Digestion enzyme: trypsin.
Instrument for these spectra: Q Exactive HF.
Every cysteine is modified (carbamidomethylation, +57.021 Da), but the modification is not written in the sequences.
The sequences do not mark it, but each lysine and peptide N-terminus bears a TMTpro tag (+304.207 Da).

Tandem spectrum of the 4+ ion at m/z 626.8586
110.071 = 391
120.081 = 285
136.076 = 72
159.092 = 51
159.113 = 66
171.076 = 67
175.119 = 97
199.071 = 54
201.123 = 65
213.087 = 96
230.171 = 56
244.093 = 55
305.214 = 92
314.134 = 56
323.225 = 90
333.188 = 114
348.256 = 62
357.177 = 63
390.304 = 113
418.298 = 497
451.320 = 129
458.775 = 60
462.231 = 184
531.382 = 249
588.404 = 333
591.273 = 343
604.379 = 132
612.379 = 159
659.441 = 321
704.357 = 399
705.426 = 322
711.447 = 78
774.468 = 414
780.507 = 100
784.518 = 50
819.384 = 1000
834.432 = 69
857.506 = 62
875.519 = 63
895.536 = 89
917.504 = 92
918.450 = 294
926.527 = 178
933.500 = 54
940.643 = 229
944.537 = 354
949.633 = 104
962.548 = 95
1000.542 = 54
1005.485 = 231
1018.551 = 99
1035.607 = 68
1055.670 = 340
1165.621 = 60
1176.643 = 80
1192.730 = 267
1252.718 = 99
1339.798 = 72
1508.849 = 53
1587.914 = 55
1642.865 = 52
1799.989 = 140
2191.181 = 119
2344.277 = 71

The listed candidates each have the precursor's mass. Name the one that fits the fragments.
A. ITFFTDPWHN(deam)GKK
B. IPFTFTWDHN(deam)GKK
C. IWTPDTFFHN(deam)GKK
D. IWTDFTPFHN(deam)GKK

Choice C, IWTPDTFFHN(deam)GKK. Matched b and y ion counts: 5 for A, 5 for B, 13 for C and 10 for D.

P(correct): 0.99
Ion assignments:
* 110.07 = immonium H
* 120.08 = immonium F
* 159.09 = immonium W
* 305.21 = cleaved tag
* 314.13 = int TPD
* 390.30 = a1+
* 418.30 = b1+
* 451.32 = y1+
* 604.38 = b2+
* 705.43 = b3+
* 917.50 = b5+
* 940.64 = y3+
* 1000.54 = b6-H2O+
* 1018.55 = b6+
* 1055.67 = y4+
* 1165.62 = b7+
* 1192.73 = y5+
* 1252.72 = precursor++
* 1339.80 = y6+
* 1587.91 = y8+
* 1799.99 = y10+